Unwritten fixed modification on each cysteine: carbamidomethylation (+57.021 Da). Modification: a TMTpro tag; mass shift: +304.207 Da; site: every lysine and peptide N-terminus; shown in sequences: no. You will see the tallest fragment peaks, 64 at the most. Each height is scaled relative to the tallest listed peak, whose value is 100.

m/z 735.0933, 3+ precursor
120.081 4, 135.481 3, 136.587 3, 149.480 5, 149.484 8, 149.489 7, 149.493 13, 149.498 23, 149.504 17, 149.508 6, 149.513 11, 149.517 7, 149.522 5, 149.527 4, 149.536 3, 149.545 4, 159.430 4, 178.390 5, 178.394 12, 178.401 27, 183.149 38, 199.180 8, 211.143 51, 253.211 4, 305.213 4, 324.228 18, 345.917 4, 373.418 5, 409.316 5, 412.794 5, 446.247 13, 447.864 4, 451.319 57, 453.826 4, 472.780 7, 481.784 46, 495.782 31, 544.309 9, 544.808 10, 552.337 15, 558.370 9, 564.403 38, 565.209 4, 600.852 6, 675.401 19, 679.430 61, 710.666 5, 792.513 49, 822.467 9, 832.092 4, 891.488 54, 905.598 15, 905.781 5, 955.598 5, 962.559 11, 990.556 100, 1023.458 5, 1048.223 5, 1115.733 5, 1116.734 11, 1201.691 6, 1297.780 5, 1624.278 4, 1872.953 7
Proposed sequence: LAADFS(+79.97)VPLIIDIK (confident)
Modified residues: phosphorylation on S6
Formula: C88[13C]14H170N17[15N]4O29P
Explained intensity: 57%
Taxon: Homo sapiens
Neutral mass: 2202.258 Da
Order taken from the database: L1-D4, S6-V7, P8-L9
Assigned peaks:
  990.56 b(7)-H3PO4
  679.43 y(3)
  451.32 y(1)
  891.49 b(6)-H3PO4
  211.14 internal PL
  792.51 y(4)
  183.15 internal PL-CO
  564.40 y(2)
  675.40 b(4)
  324.23 internal PLI
  905.60 y(5)
  552.34 internal PLIID
  822.47 b(5)
  558.37 y(7)^2+
  1115.73 y(7)
  305.21 tag ion
  120.08 imm(F)

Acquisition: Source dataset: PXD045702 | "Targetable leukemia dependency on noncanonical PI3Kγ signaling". Sample: Homo sapiens. Protease: trypsin. MS2 spectra: HCD, acquired on Orbitrap Fusion Lumos.